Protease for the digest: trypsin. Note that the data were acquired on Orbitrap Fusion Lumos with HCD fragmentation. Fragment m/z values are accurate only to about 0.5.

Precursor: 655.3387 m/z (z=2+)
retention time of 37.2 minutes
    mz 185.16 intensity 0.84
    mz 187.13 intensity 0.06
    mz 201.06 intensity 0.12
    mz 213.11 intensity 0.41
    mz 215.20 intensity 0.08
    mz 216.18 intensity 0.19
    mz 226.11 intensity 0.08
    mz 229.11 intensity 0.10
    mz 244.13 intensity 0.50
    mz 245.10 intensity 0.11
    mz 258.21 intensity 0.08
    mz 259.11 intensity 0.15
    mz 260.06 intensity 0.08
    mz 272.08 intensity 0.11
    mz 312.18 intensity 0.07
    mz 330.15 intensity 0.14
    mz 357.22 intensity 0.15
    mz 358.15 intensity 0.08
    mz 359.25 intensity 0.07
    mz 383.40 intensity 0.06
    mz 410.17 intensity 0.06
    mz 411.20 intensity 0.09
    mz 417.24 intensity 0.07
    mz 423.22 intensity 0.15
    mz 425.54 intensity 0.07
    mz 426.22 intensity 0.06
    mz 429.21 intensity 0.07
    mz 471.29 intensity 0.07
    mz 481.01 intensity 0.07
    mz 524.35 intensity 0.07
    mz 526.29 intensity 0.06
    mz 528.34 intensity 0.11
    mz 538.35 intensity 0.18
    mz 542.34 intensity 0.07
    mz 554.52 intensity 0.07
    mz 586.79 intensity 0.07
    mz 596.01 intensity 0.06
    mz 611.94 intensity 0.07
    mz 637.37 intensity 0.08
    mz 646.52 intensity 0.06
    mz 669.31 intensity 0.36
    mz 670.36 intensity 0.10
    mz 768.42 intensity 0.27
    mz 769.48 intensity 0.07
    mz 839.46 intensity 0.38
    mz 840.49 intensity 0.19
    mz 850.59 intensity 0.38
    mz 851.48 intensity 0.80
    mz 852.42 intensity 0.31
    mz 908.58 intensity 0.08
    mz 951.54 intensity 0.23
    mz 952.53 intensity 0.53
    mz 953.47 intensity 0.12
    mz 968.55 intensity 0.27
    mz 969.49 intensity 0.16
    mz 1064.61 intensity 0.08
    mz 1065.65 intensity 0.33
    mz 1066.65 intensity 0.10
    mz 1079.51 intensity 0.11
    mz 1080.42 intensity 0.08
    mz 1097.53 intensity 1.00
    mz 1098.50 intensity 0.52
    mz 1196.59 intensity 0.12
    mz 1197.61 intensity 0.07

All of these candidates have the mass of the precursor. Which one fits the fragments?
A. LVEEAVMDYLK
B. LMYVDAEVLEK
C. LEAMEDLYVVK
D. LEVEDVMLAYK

Choice A, LVEEAVMDYLK.

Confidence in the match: 99%
Peak labels: 185.16 [a(2)] | 213.11 [b(2)] | 411.20 [y(7)-H2O^2+] | 423.22 [y(3)] | 471.29 [b(4)] | 524.35 [b(5)-H2O] | 538.35 [y(4)] | 542.34 [b(5)] | 646.52 [precursor-H2O^2+] | 669.31 [y(5)] | 670.36 [y(5) 13C] | 768.42 [y(6)] | 769.48 [y(6) 13C] | 839.46 [y(7)] | 840.49 [y(7) 13C] | 951.54 [y(8)-NH3] | 968.55 [y(8)] | 969.49 [y(8) 13C] | 1079.51 [y(9)-H2O] | 1097.53 [y(9)] | 1098.50 [y(9) 13C] | 1196.59 [y(10)] | 1197.61 [y(10) 13C]